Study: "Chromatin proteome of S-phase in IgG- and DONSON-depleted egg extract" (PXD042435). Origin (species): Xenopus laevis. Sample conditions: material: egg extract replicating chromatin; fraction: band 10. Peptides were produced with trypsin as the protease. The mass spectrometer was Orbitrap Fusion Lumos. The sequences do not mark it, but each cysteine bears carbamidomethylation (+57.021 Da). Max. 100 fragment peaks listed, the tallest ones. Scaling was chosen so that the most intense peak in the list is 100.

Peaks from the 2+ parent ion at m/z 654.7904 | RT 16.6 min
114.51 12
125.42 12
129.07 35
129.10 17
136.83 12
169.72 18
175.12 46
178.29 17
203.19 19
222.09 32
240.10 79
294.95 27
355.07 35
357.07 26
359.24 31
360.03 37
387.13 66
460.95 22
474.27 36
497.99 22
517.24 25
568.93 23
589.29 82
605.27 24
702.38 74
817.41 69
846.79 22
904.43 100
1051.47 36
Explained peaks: y1 at 175.12, y3 at 359.24, y4 at 474.27, y5 at 589.29, y6 at 702.38, y7 at 817.41, y8 at 904.43, y9 at 1051.47, y9-H2O++ at 517.24, b2-H2O at 240.10, b3-H2O at 387.13
Candidate: EQM[+15.9949]SDIDDAIR
How sure: almost certain
Modifications: oxidation on M3
Formula: C51H85N15O23S
Calculated monoisotopic mass: 1307.5663 Da
Share of listed intensity explained: 61%
Bond coverage: 8 of 10
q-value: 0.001
Measured neutral mass: 1307.566 Da